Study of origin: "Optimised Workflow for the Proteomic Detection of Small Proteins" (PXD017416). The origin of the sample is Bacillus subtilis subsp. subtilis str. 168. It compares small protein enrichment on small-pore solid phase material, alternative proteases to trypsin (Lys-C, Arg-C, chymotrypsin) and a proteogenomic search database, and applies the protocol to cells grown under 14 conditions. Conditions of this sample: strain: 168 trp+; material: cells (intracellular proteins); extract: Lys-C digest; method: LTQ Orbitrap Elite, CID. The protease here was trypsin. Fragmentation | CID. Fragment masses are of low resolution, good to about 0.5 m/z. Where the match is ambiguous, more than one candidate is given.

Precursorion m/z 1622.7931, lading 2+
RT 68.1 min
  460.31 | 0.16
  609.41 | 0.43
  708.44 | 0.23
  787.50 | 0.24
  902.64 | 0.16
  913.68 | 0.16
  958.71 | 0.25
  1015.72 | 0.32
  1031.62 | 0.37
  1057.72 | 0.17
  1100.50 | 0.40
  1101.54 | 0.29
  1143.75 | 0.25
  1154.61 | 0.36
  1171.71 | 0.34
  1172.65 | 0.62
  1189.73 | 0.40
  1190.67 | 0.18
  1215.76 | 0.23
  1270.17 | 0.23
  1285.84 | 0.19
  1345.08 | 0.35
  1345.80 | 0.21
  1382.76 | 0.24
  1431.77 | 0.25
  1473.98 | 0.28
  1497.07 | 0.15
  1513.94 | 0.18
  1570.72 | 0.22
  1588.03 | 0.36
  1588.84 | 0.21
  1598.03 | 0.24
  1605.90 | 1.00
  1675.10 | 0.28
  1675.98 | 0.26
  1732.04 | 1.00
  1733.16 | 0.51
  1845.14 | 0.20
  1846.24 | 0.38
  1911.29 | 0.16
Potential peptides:
  GLNTAVGDEGGFAPNLGSNEEALQ[+0.9840]TIVEAIEK (85%)
PTMs: deamidation on Q24
Molecular formula: C139H222N36O53
Mass error: -2.0 ppm
Cleavages seen: 11 of 31
Protein's organism: Bacillus subtilis
Neutral mass: 3243.572 Da
Interpreted peaks:
- y4, 460.31
- y8, 902.64
- y9, 1031.62
- b12-H2O, 1100.50
- b13-H2O, 1171.71
- b13-NH3, 1172.65
- b13, 1189.73
- b13 M+1, 1190.67
- y11, 1215.76
- y12, 1345.08
- b15-H2O, 1382.76
- y13, 1473.98
- b16-NH3, 1497.07
- b16, 1513.94
- y14, 1588.03
- y14 M+1, 1588.84
- y15, 1675.10
- y15 M+1, 1675.98
- y16, 1732.04
- y16 M+1, 1733.16
- y17, 1845.14